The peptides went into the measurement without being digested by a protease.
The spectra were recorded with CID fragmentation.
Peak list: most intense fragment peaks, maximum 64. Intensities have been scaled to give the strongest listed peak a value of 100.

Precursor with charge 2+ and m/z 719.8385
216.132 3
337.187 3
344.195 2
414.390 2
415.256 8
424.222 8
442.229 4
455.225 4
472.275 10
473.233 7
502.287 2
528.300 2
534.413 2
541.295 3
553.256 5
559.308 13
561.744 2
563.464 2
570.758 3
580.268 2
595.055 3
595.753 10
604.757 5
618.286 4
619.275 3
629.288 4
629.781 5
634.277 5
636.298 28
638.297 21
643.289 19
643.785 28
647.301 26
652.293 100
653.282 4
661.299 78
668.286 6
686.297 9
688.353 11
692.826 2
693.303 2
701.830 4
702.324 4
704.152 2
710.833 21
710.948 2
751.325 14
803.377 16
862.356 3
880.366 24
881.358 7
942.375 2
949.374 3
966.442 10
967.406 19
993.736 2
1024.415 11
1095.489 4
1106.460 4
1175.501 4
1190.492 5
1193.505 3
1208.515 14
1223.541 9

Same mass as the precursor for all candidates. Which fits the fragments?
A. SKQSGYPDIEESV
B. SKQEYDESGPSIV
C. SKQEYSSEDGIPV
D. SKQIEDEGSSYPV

The answer is SKQEYDESGPSIV, option B.

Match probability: 0.99
Labelled peaks:
b2 216.13
b3 344.20
y4 415.26
b4-H2O 455.23
y5 472.28
b4 473.23
y6-H2O 541.30
y6 559.31
b11-H2O(2+) 595.75
b11(2+) 604.76
b5-H2O 618.29
b5-NH3 619.28
b5 636.30
b12-H2O(2+) 652.29
b12(2+) 661.30
y7 688.35
precursor-H2O(2+) 710.83
b6 751.33
y8 803.38
b7-H2O 862.36
b7 880.37
y9 966.44
b8 967.41
b9 1024.42
y10 1095.49
b11-H2O 1190.49
b11 1208.52
y11 1223.54